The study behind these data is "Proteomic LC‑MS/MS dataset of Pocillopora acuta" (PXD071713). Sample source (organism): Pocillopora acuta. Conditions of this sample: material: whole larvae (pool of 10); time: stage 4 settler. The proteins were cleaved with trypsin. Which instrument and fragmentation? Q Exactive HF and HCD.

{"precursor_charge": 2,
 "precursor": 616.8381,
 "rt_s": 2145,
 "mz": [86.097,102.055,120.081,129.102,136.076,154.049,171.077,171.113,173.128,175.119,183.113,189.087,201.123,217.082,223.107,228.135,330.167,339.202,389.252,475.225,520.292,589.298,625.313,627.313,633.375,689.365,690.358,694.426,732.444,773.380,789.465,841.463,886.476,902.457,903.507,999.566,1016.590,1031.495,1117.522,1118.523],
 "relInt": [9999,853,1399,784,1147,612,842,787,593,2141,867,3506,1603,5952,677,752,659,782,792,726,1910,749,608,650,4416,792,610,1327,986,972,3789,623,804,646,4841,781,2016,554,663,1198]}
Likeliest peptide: SELNGVIMTLR
Confidence in the match: confident
Precursor error: +1.8 ppm
Intensity explained: 69%
Bonds covered: 8 of 10
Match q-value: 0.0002
Source protein: Uncharacterized protein (pdam_00001018, A0A3M6T619)
What each peak is: L/I immonium at 86.097, b2 at 217.082, y8 at 903.507, y5 at 633.375, y7 at 789.465, a2 at 189.087, y1 at 175.119, y9 at 1016.590, y4 at 520.292, y6 at 732.444, E immonium at 102.055, y8-NH3 at 886.476, y3 at 389.252, y9-NH3 at 999.566, LN internal at 228.135, b3 at 330.167